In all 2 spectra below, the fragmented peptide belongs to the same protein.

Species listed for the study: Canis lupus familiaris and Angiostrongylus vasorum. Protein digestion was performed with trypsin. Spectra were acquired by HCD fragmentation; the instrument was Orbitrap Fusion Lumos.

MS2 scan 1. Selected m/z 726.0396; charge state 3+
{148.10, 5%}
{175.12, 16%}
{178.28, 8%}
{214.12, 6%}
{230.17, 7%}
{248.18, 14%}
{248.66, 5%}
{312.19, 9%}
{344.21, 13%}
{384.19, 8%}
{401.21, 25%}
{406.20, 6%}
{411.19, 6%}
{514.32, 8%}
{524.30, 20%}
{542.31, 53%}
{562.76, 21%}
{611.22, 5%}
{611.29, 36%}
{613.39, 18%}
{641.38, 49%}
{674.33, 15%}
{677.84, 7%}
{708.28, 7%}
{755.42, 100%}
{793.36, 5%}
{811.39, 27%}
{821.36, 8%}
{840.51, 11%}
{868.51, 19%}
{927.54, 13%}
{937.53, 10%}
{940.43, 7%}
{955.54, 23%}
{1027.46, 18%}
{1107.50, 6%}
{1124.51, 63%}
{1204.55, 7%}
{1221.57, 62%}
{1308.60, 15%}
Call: [TMT6plex]-GGPTVNLSPPSEHC[Carbamidomethyl]IPER (99%)
Explained peaks:
{148.10, 5%} n/a
{175.12, 16%} y1
{178.28, 8%} n/a
{214.12, 6%} internal-VN
{230.17, 7%} intact tag
{248.18, 14%} n/a
{248.66, 5%} n/a
{312.19, 9%} n/a
{344.21, 13%} b2
{384.19, 8%} y3-NH3
{401.21, 25%} y3
{406.20, 6%} y6 2+
{411.19, 6%} internal-PPSE
{514.32, 8%} a4
{524.30, 20%} b4-H2O
{542.31, 53%} b4
{562.76, 21%} y9 2+
{611.22, 5%} internal-PSEHC[Carbamidomethyl]
{611.29, 36%} y10 2+
{613.39, 18%} a5
{641.38, 49%} b5
{674.33, 15%} y5
{677.84, 7%} n/a
{708.28, 7%} internal-PPSEHC[Carbamidomethyl]
{755.42, 100%} b6
{793.36, 5%} n/a
{811.39, 27%} y6
{821.36, 8%} n/a
{840.51, 11%} a7
{868.51, 19%} b7
{927.54, 13%} a8
{937.53, 10%} b8-H2O
{940.43, 7%} y7
{955.54, 23%} b8
{1027.46, 18%} y8
{1107.50, 6%} n/a
{1124.51, 63%} y9
{1204.55, 7%} n/a
{1221.57, 62%} y10
{1308.60, 15%} y11

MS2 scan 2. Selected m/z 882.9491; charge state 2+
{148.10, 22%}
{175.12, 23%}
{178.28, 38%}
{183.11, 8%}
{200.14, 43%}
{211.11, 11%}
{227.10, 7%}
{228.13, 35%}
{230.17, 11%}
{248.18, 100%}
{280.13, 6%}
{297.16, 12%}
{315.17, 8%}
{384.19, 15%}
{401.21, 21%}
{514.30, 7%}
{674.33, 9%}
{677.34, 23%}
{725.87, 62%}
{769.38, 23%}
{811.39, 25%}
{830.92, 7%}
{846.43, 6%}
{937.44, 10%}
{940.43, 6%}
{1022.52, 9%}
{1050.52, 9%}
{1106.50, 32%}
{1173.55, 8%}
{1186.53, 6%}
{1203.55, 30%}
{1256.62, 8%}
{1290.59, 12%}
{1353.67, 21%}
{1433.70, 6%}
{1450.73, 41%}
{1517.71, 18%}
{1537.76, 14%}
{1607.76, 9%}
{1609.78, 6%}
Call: [TMT6plex]-NLSPPSEHC[Carbamidomethyl]IPER (99%)
Explained peaks:
{148.10, 22%} n/a
{175.12, 23%} y1
{178.28, 38%} n/a
{183.11, 8%} n/a
{200.14, 43%} n/a
{211.11, 11%} n/a
{227.10, 7%} n/a
{228.13, 35%} n/a
{230.17, 11%} intact tag
{248.18, 100%} n/a
{280.13, 6%} n/a
{297.16, 12%} n/a
{315.17, 8%} n/a
{384.19, 15%} y3-NH3
{401.21, 21%} y3
{514.30, 7%} y4
{674.33, 9%} y5
{677.34, 23%} n/a
{725.87, 62%} n/a
{769.38, 23%} n/a
{811.39, 25%} y6
{830.92, 7%} n/a
{846.43, 6%} n/a
{937.44, 10%} n/a
{940.43, 6%} y7
{1022.52, 9%} n/a
{1050.52, 9%} n/a
{1106.50, 32%} y9-H2O
{1173.55, 8%} n/a
{1186.53, 6%} n/a
{1203.55, 30%} y10-H2O
{1256.62, 8%} n/a
{1290.59, 12%} y11-H2O
{1353.67, 21%} n/a
{1433.70, 6%} n/a
{1450.73, 41%} n/a
{1517.71, 18%} n/a
{1537.76, 14%} n/a
{1607.76, 9%} n/a
{1609.78, 6%} n/a

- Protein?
  Prothrombin (F2, A0A8C0SEK6, Canis lupus).

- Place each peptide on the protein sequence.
  GGPTVNLSPPSEHCIPER (200-217), NLSPPSEHCIPER (205-217).

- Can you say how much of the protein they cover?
  The peptides include 18 of the 636 residues of the protein (3%).